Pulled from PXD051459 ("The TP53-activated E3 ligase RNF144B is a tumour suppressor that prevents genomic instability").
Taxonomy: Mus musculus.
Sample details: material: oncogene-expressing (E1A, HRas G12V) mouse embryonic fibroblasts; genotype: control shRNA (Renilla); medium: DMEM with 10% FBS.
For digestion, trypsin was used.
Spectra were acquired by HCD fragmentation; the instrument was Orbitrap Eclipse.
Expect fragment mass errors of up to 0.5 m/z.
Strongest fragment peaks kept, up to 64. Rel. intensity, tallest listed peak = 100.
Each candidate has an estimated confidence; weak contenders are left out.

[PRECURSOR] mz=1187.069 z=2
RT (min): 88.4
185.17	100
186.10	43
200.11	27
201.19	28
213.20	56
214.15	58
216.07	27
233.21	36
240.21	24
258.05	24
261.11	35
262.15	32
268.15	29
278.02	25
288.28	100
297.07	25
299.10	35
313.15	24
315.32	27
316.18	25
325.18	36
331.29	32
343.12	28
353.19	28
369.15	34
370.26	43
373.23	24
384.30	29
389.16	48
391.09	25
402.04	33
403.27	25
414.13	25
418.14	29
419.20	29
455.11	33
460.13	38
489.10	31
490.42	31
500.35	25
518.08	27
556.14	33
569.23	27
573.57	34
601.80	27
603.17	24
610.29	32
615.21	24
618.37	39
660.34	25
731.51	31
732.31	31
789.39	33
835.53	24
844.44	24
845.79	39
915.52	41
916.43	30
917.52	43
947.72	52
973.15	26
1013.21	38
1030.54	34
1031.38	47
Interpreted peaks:
y2	288.28
y3	403.27
y4	490.42
y5	618.37
y6	731.51
y7	844.44
y8	915.52
b2	201.19
b3	258.05
b6	660.34
b7	789.39
b8	917.52
b3-H2O	240.21
b4-H2O	353.19
b9 or y9	1030.54
y8 iso1	916.43
Suggested sequence: EAGLC(+57.02)EEQLNQADALLQSDIR - near certain, 99%
Modified residues: carbamidomethylation on C5
Theoretical neutral mass: 2372.1278 Da
Bond coverage: 12 of 20
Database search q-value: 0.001
Protein: Plectin (Plec, Q9QXS1)
Cleavage: one end was not made by the enzyme
Order taken from the database: E1-A2, L4-E6, L9-D13, I20-R21